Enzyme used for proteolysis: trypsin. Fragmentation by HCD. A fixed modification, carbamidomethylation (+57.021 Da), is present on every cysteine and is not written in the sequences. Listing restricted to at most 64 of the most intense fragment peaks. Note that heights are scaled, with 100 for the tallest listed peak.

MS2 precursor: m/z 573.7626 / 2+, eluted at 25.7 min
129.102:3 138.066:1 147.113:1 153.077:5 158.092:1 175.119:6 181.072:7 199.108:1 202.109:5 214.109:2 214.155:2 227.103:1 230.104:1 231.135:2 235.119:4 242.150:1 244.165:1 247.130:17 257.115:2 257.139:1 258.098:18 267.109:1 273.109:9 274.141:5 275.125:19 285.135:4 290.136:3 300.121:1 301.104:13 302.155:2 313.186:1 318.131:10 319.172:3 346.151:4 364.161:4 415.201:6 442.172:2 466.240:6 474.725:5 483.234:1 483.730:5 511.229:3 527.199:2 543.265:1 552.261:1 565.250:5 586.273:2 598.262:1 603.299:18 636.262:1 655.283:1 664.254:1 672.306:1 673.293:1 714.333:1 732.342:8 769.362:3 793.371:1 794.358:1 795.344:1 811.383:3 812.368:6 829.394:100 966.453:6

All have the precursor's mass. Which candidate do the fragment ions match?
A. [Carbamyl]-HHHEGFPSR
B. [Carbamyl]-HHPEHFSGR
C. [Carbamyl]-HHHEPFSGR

It is B, [Carbamyl]-HHPEHFSGR.

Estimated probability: 0.99
Explained peaks:
a1 153.077
y1-NH3 158.092
y1 175.119
b1 181.072
internal PE-CO 199.108
internal PE 227.103
internal HP 235.119
internal HF-CO 257.139
internal EH 267.109
internal HF 285.135
a2 290.136
b2-H2O 300.121
y5++ 302.155
b2 318.131
y3 319.172
internal HPE-H2O 346.151
internal HPE 364.161
y7++ 415.201
y4 466.240
y8-H2O++ 474.725
y8++ 483.730
internal PEHF 511.229
precursor-NH3++ 565.250
y5-NH3 586.273
internal PEHFS 598.262
y5 603.299
internal PEHFSG 655.283
y6-H2O 714.333
y6 732.342
y7-H2O 811.383
y7-NH3 812.368
y7 829.394
y8 966.453